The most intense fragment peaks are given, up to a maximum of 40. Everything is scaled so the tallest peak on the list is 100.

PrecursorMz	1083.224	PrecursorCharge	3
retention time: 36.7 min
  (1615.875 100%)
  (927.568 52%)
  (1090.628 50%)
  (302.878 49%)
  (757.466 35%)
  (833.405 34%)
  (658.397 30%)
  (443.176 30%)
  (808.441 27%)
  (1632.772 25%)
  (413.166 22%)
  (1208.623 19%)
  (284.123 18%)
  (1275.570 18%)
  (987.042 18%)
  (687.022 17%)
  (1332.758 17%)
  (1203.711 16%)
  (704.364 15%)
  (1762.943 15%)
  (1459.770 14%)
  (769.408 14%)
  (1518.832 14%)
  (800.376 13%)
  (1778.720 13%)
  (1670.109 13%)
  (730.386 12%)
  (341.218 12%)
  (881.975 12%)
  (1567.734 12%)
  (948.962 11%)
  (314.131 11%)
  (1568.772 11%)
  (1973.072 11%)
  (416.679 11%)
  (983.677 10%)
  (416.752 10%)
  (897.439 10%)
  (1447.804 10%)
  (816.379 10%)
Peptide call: KM(ox)DVTIEPSEEPLFPADELYGIVGANLKR
How sure: 90%
Modified residues: oxidation on M2
Share of listed intensity explained: 73%
Protein match: Methylcrotonoyl-CoA carboxylase beta chain, mitochondrial (Mccc2, Q3ULD5)
Position in protein: 299-327
Organism: Mus musculus
Order taken from the database: K1-I6, P8-E11, P12-L13, A16-D17, G21-I22, G24-R29
Matched peaks: 658.397 y6, 757.466 y7, 927.568 y9, 1090.628 y10, 1203.711 y11, 1332.758 y12, 1518.832 y14, 1615.875 y15, 808.441 y15++, 1762.943 y16, 881.975 y16++, 1973.072 y18, 987.042 y18++, 704.364 b6, 833.405 b7, 1275.570 b11, 1632.772 b14, 769.408 b7-CH4SO, 816.379 b7-NH3, 1568.772 b14-CH4SO, 284.123 internal-PAD, 314.131 internal-EPS, 341.218 internal-IVGA, 413.166 internal-PADE, 443.176 internal-EPSE

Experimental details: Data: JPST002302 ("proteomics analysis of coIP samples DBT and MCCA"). Sample species: Mus musculus. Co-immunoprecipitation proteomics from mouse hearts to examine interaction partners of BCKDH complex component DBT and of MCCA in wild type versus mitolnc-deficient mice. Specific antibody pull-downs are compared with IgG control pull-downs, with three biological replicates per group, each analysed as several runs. Heart lysates in RIPA buffer immunoprecipitated with anti-DBT, anti-MCCA or IgG on protein G beads; tryptic peptides analysed label-free by nanoLC C18 on Q Exactive HF, positive ESI, data-dependent acquisition. The sample: genotype: wild type; treatment: anti-MCCA antibody pull-down. Proteolytic enzyme: trypsin. Fragmentation mode: HCD.